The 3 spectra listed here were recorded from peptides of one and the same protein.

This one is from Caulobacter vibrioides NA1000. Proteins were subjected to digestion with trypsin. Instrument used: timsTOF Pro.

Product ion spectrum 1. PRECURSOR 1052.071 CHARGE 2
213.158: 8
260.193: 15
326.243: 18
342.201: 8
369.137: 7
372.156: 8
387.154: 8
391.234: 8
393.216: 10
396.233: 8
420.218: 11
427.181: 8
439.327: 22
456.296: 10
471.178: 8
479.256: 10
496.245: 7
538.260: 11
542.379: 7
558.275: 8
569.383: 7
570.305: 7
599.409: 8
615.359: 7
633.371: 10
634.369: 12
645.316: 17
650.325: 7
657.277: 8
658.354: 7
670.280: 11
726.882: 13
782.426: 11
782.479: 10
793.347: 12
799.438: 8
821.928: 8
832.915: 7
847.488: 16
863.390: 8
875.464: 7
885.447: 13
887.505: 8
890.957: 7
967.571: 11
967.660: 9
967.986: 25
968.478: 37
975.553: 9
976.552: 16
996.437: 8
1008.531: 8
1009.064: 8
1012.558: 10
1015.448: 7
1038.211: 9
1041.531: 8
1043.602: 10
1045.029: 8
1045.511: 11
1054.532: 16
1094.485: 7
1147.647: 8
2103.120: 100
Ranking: {"VLLIEDDSATAQTIELMLK": "99%"}
Assigned peaks:
2103.120	prec
439.327	b4
326.243	b3
847.488	y7
260.193	y2
885.447	b8
633.371	y5
975.553	y8
213.158	b2
391.234	y3
1147.647	y10
615.359	y5-H2O
832.915	y15²⁺

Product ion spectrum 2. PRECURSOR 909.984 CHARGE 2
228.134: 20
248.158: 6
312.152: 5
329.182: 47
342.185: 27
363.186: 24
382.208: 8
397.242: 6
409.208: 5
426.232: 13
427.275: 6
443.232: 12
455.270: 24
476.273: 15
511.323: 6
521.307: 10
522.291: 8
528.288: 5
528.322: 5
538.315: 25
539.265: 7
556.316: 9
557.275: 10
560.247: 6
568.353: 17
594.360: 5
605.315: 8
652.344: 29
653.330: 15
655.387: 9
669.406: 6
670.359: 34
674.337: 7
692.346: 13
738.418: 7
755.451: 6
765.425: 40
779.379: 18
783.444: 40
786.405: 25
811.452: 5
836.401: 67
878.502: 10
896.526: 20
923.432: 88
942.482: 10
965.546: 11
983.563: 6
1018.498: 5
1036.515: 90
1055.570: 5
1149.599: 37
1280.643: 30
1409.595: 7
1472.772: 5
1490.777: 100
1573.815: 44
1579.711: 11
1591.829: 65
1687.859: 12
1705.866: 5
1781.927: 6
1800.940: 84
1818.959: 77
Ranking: {"INTPIMILSGSSEIDTK": "99%"}
Assigned peaks:
1490.777	y14
1036.515	y10
923.432	y9
1818.959	prec
836.401	y8
1591.829	y15
329.182	b3
1573.815	y15-H2O
765.425	b7-H2O
783.444	b7
1149.599	y11
670.359	b6
1280.643	y12
652.344	b6-H2O
342.185	int(PIM)
455.270	int(PIMI)
363.186	y3
896.526	b8
228.134	b2
779.379	y7
568.353	int(PIMIL)
476.273	y4
653.330	b6-NH3
692.346	y6
426.232	b4
443.232	int(TPIM)
1687.859	y16-H2O
965.546	b9-H2O
521.307	b5-H2O
655.387	int(PIMILS)
522.291	b5-NH3
605.315	y5
674.337	y6-H2O
248.158	y2
983.563	b9
755.451	a7
1472.772	y14-H2O
409.208	b4-NH3
1705.866	y16
1018.498	y10-H2O
312.152	b3-NH3

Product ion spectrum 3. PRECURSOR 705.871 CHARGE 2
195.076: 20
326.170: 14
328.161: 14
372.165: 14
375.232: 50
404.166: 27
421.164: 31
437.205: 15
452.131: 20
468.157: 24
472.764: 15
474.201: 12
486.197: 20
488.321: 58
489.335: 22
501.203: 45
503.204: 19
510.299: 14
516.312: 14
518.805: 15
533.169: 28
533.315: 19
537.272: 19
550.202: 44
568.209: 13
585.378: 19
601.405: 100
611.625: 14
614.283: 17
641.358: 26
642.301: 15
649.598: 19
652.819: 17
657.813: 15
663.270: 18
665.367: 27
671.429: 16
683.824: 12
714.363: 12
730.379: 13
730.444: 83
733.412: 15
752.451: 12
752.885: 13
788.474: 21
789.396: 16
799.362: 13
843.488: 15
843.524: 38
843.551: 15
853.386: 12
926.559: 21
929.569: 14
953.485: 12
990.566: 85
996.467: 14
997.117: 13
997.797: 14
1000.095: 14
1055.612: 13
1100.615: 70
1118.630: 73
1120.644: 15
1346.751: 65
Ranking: {"EYQM(ox)LELLSLR": "99%"}
Assigned peaks:
601.405	y5
990.566	y8
730.444	y6
1118.630	y9
1100.615	y9-H2O
488.321	y4
375.232	y3
550.202	b4-H2O
843.524	y7
421.164	b3
641.358	y10²⁺
663.270	b5-H2O
568.209	b4

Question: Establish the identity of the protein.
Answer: Cell cycle transcriptional regulator CtrA (ctrA, B8H358).

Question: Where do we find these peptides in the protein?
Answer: VLLIEDDSATAQTIELMLK (3-21), INTPIMILSGSSEIDTK (71-87), EYQMLELLSLR (154-164).

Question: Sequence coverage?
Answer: Residues covered: 47; residues in the protein: 231; coverage: 20%.